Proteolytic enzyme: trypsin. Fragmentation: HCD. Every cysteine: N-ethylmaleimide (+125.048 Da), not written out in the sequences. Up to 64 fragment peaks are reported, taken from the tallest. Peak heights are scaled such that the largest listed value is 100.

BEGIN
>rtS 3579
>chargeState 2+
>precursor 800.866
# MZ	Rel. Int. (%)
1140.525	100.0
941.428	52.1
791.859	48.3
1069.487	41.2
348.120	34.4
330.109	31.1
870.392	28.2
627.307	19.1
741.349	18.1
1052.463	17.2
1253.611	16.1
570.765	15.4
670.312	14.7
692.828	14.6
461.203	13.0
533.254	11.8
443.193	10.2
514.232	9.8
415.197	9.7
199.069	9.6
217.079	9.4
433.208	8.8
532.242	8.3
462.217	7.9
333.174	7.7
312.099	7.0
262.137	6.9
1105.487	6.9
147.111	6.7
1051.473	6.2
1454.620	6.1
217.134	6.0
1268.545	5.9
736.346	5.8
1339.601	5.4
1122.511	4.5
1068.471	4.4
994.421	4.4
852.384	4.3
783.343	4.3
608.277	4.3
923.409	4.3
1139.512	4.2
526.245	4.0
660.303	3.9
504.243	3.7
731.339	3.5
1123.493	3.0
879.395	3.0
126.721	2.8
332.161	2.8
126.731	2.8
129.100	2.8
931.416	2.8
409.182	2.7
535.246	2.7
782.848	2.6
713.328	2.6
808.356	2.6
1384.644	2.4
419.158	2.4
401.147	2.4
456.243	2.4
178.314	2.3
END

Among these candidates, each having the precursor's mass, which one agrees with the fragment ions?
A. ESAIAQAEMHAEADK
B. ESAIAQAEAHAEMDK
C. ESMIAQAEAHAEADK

ESMIAQAEAHAEADK, candidate C.

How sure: 99%
Annotation: y1-H2O (129.100), y1 (147.111), b2-H2O (199.069), b2 (217.079), y2 (262.137), b3-H2O (330.109), int. SMI (332.161), y3 (333.174), b3 (348.120), int. AEAH (409.182), a4 (433.208), b4-H2O (443.193), b4 (461.203), y4 (462.217), a5 (504.243), b5-H2O (514.232), y10-H2O++ (526.245), b5 (532.242), y5 (533.254), y10++ (535.246), y11++ (570.765), y12++ (627.307), b6 (660.303), y6 (670.312), y13++ (692.828), b7-H2O (713.328), b7 (731.339), y14++ (736.346), y7 (741.349), parent-H2O++ (791.859), y8-H2O (852.384), y8 (870.392), y9-H2O (923.409), b9 (931.416), y9 (941.428), y10-H2O (1051.473), y10-NH3 (1052.463), b10 (1068.471), y10 (1069.487), y11-NH3 (1123.493), b11 (1139.512), y11 (1140.525), y12 (1253.611), b12 (1268.545), b13 (1339.601), y13 (1384.644), b14 (1454.620)